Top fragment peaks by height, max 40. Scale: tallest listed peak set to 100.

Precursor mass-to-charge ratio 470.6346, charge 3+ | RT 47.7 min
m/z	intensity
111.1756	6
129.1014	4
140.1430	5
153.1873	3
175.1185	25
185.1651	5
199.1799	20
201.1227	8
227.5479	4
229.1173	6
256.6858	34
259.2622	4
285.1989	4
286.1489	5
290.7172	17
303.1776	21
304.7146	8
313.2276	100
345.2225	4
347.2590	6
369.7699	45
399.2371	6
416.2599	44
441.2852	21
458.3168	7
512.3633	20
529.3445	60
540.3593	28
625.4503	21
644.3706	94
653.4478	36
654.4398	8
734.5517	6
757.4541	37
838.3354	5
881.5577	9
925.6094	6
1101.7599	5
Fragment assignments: 175.1185 y1 +R, 303.1776 y2 +Q, 416.2599 y3 +L, 529.3445 y4 +I, 644.3706 y5 +D, 757.4541 y6 +L, 285.1989 b2 +RK, 540.3593 b5 +VGV, 653.4478 b6 +L, 881.5577 b8 +LD, 286.1489 y2-NH3, 399.2371 y3-NH3, 512.3633 a5, 625.4503 a6, 201.1227 internal LD-CO, 229.1173 internal LD
Top candidate: RKVGVLLDILQR 99%
PTMs: none | Error: -4.1 ppm | Explained intensity: 57% | Bonds covered: 8 of 11 | Protein: Caspase recruitment domain-containing protein 9 (CARD9, Q9H257) | Residues: 59-70 | Organism: Homo sapiens | Neutral mass: 1408.882 Da | Residues the ladder does not order: R1-K2, V3-V5

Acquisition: Source species: Homo sapiens. Peptides were produced with trypsin as the protease. Spectra were acquired by HCD fragmentation.